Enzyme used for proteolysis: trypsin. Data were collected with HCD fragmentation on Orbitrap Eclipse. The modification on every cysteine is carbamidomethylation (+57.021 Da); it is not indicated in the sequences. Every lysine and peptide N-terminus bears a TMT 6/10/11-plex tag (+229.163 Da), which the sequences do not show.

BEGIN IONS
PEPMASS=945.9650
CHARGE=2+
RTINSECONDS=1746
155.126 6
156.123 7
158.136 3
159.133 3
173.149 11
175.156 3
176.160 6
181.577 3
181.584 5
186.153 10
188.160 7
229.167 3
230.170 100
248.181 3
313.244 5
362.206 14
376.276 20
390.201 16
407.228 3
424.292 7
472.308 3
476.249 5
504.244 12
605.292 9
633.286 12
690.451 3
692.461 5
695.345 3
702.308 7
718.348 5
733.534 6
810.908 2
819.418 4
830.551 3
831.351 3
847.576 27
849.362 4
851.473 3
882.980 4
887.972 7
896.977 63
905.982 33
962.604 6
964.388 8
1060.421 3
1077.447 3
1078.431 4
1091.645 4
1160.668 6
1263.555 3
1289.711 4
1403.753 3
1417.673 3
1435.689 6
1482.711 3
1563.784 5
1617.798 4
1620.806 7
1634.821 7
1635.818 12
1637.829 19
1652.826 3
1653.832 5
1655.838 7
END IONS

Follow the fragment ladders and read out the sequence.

The precursor is at m/z 945.9650, its charge is 2+, and its neutral mass is 1889.915 Da.

y-ion ladder, read starting at the C-terminus, from H2O plus a proton (19.018):
y1 376.276: +357.258 = K(+229.16)
y2 733.534: +357.258 = K(+229.16)
y3 847.576: +114.042 = N
y4 962.604: +115.028 = D
y5 1091.645: +129.041 = E
MH+ minus the last y ion: 799.28 = unidentified residues

Take a proton (1.007) as the start and read the b series from the N-terminus:
b1 390.201: +389.194 = C(+57.02) with the terminal +229.16
b2 504.244: +114.043 = N
b3 633.286: +129.042 = E

Given the precursor mass, the b ion at 633.286 and the y ion at 1091.645 break bonds that are 167.00 apart: S(+79.97)

CNES[+79.9663]EDNKK is the matched peptide, and its calculated mass is 1889.916 Da.

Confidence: firm
Marked peaks:
* 230.170 = whole tag
* 362.206 = a1
* 376.276 = y1
* 390.201 = b1
* 476.249 = a2
* 504.244 = b2
* 605.292 = a3
* 633.286 = b3
* 702.308 = b4-H3PO4
* 733.534 = y2
* 830.551 = y3-NH3
* 831.351 = b5-H3PO4
* 847.576 = y3
* 896.977 = prec-H3PO4^2
* 962.604 = y4
* 1060.421 = b7-H3PO4
* 1091.645 = y5
* 1160.668 = y6-H3PO4
* 1289.711 = y7-H3PO4
* 1403.753 = y8-H3PO4
* 1417.673 = b8-H3PO4